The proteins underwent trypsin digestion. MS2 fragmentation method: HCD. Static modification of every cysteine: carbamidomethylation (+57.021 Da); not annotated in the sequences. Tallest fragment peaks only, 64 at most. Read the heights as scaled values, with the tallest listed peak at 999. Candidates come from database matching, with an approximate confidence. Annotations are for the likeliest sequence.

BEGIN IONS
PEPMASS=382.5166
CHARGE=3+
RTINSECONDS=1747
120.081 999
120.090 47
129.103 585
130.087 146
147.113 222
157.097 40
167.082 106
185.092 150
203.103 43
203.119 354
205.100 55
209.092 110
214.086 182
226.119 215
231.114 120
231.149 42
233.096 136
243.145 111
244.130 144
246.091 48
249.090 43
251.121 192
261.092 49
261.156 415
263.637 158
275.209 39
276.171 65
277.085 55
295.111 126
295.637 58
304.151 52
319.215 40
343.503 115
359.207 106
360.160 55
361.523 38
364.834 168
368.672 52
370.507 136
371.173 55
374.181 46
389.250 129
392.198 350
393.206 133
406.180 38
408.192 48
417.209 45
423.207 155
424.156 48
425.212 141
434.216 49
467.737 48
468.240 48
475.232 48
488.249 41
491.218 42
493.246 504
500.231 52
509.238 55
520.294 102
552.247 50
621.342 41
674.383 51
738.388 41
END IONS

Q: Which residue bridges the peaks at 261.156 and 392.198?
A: Observed 131.042, residue mass 131.040, matched to methionine (M).

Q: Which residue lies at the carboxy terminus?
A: It is lysine (K).

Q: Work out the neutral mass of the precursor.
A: Mass (neutral) 1144.528 Da, computed as (m/z − 1.00728) × 3.

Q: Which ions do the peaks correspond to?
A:
120.08,imm(F)
129.10,y1-18
130.09,y1-17
147.11,y1
203.10,b3-18^2+
205.10,internal TM-28
233.10,internal TM
243.15,y2-18
244.13,y2-17
246.09,internal MN
249.09,internal M[+15.9949]E-28
261.16,y2
276.17,b2
277.09,internal M[+15.9949]E
295.11,internal FM[+15.9949]
359.21,b3-64
368.67,b6-18^2+
392.20,y3
406.18,b3-17
423.21,b3
424.16,internal FM[+15.9949]E
475.23,y4-18
488.25,b4-64
491.22,b8-18^2+
493.25,y4
552.25,b4

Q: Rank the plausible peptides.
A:
#1 KFM[+15.9949]ETTMNK (good)

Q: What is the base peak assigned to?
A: At m/z 120.081: imm(F), corresponding to the immonium ion of phenylalanine.

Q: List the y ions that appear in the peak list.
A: y1, y2, y3 and y4.